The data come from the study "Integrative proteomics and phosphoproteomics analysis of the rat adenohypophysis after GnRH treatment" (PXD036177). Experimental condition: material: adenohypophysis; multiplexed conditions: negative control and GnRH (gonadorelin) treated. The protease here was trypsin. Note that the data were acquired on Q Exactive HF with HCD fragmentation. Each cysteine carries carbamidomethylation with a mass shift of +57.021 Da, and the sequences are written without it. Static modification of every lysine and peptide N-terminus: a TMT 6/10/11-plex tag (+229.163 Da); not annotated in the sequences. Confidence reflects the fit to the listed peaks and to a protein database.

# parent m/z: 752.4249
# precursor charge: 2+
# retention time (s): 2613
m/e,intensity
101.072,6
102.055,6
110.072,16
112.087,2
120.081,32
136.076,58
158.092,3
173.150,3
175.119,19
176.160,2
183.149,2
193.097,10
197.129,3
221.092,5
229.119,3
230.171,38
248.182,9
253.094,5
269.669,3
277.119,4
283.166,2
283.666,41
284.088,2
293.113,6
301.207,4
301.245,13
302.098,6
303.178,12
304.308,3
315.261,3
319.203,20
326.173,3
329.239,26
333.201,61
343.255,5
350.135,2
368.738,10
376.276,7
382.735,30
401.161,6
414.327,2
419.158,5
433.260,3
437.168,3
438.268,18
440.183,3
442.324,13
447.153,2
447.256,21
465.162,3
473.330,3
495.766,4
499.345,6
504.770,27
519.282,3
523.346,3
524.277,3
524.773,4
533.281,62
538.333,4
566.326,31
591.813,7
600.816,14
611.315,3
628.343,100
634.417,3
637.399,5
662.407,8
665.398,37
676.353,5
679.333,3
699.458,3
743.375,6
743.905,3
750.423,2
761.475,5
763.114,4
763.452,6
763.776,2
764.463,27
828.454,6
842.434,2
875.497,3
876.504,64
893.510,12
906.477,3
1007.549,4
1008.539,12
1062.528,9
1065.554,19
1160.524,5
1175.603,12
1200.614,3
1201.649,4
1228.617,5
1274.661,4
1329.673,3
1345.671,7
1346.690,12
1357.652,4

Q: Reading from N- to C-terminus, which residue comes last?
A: R, arginine.

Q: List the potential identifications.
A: VLGYVDPVEAGR 99%

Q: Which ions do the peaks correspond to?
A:
- E immonium, 102.055
- R-NH3 immonium, 112.087
- Y immonium, 136.076
- y1-NH3, 158.092
- y1, 175.119
- cleaved tag, 230.171
- a1, 301.245
- y3, 303.178
- int. PVE, 326.173
- b1, 329.239
- a2, 414.327
- b2, 442.324
- b3, 499.345
- y6-NH3, 611.315
- y6, 628.343
- a4, 634.417
- b4, 662.407
- y7, 743.375
- precursor-NH3(2+), 743.905
- b5, 761.475
- y8, 842.434
- b6, 876.504
- y10, 1062.528
- y11, 1175.603

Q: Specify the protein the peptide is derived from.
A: Protein adenylyltransferase FICD (Ficd, Q6AY47), residues 297 to 308.

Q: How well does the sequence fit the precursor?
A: Taking 752.4221 as the calculated m/z, the error equals +3.8 ppm.